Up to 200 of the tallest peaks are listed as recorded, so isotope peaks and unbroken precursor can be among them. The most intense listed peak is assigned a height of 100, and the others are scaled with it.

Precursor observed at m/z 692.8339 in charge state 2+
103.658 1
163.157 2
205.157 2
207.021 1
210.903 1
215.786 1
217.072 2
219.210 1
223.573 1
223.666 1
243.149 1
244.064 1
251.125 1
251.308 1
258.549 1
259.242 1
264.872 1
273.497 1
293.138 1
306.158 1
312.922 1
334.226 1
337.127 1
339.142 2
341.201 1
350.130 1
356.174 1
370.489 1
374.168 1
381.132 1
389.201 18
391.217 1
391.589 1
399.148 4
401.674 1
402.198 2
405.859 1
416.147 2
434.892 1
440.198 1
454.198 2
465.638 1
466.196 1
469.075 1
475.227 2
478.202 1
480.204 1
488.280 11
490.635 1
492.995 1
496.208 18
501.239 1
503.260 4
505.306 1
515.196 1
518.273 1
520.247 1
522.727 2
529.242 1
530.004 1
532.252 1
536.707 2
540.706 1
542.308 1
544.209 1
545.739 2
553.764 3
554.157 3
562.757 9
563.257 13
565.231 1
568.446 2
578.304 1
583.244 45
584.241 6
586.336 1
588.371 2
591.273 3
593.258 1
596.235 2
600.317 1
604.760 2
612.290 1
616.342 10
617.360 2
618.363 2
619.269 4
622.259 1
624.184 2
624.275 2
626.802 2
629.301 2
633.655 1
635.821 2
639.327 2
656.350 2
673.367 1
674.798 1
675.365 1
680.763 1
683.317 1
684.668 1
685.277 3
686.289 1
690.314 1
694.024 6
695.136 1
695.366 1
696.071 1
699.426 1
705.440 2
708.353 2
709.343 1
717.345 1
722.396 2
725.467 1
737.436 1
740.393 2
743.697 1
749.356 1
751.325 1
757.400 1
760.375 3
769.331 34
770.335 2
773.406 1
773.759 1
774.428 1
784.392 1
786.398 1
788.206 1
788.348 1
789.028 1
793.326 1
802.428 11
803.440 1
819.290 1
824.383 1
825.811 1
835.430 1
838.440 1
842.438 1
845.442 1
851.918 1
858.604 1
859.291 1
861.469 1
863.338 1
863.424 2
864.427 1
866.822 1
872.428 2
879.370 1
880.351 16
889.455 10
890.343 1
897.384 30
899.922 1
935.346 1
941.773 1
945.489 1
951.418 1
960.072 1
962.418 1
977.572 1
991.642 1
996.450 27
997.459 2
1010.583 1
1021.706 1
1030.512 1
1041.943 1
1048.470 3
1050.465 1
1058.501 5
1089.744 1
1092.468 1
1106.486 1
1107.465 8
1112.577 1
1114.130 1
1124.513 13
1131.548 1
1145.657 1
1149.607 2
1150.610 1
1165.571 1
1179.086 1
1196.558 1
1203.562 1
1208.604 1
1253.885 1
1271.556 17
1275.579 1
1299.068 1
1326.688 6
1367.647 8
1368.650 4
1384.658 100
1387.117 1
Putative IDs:
#1 IFQVQWSPHNE (secure)
PTMs: none
Monoisotopic mass: 1383.6571 Da
Intensity explained: 62%
Backbone bonds with an ion: 7 of 10
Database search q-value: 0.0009
Taxon: Caenorhabditis elegans
Measured neutral mass: 1383.653 Da
Order not fixed by the main ion series: P8-E11
Peak labels: b2-H2O+ at 243.149; y7-H2O++ at 440.198; y4-H2O+ at 478.202; b4+ at 488.280; y4+ at 496.208; internal FQVQ at 503.260; b9-NH3++ at 553.764; y9++ at 562.757; y5-H2O+ at 565.231; y5+ at 583.244; b5+ at 616.342; y6-H2O+ at 751.325; y6+ at 769.331; y6+ iso1 at 770.335; a6+ at 774.428; b6+ at 802.428; b7-NH3+ at 872.428; y7-H2O+ at 879.370; y7-NH3+ at 880.351; b7+ at 889.455; y7+ at 897.384; y8+ at 996.450; y8+ iso1 at 997.459; y9-H2O+ at 1106.486; y9-NH3+ at 1107.465; y9+ at 1124.513; y10+ at 1271.556; precursor+ at 1384.658

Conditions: Derived from Caenorhabditis elegans. Digestion of the proteins employed Glu-C.